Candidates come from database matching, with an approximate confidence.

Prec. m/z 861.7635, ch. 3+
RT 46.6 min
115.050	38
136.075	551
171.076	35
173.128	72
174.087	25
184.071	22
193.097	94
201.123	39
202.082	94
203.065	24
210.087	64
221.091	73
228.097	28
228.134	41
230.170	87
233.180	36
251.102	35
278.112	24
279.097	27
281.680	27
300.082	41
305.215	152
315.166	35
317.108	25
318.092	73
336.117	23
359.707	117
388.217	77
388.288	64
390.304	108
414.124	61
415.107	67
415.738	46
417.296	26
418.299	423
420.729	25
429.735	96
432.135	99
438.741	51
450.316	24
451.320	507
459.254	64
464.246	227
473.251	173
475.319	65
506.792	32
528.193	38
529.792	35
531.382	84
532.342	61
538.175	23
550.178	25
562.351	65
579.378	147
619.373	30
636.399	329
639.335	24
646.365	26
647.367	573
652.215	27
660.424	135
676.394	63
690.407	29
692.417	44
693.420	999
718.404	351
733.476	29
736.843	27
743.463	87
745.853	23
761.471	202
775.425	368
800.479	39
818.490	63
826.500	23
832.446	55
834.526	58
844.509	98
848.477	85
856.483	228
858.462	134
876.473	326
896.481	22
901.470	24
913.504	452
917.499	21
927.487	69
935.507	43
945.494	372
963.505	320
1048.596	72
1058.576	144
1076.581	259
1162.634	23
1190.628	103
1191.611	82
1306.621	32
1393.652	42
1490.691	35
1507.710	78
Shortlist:
#1 [+304.2071]-IGGDAGTSLNSN[+0.9840]DYGYGGQK[+304.2071], probability 0.98
Molecular formula: C98[13C]14H173N25[15N]4O40 | Calculated monoisotopic mass: 2582.2746 Da | Share of listed intensity explained: 76% | Backbone bonds with an ion: 18 of 19 | Taxon: Homo sapiens | Order not shown by the fragments: N12-D13
Peak identities: {"y4": 693.420, "b4": 647.367, "immonium Y": 136.075, "y1": 451.320, "y6": 913.504, "b1": 418.299, "b8-H2O": 945.494, "b6": 775.425, "b5": 718.404, "y3": 636.399, "b7": 876.473, "b8": 963.505, "b9": 1076.581, "y5": 856.483, "intact tag": 305.215, "y2": 579.378, "b9-H2O": 1058.576, "b7-H2O": 858.462, "a1": 390.304, "b10": 1190.628, "internal NSN[+0.9840]D": 432.135, "internal YG-CO": 193.097, "internal NS": 202.082, "a7": 848.477, "b13": 1507.710, "internal YG": 221.091, "internal SN[+0.9840]D": 318.092, "internal SL-CO": 173.128, "a9": 1048.596, "y2-NH3": 562.351, "b2": 475.319, "y4-NH3": 676.394, "b3": 532.342, "a8": 935.507, "y10": 1393.652, "internal LN": 228.134, "internal SN[+0.9840]D-H2O": 300.082, "internal SL": 201.123, "internal GG": 115.050, "b13-NH3": 1490.691, "internal DY-CO": 251.102, "internal SLN": 315.166, "y9": 1306.621, "y3-NH3": 619.373, "a5": 690.407, "internal DY": 279.097, "y2-NH3^2": 281.680, "internal NSN[+0.9840]": 317.108, "internal NS-CO": 174.087, "internal SN[+0.9840]": 203.065, "internal GYG": 278.112, "internal DYG": 336.117, "a10": 1162.634, "internal NS-H2O": 184.071, "y6-NH3": 896.481}

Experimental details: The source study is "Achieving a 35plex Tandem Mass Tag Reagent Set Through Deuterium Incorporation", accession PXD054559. The sample derives from Homo sapiens. Sample details: material: cells. enzyme=trypsin. Fragmented using HCD.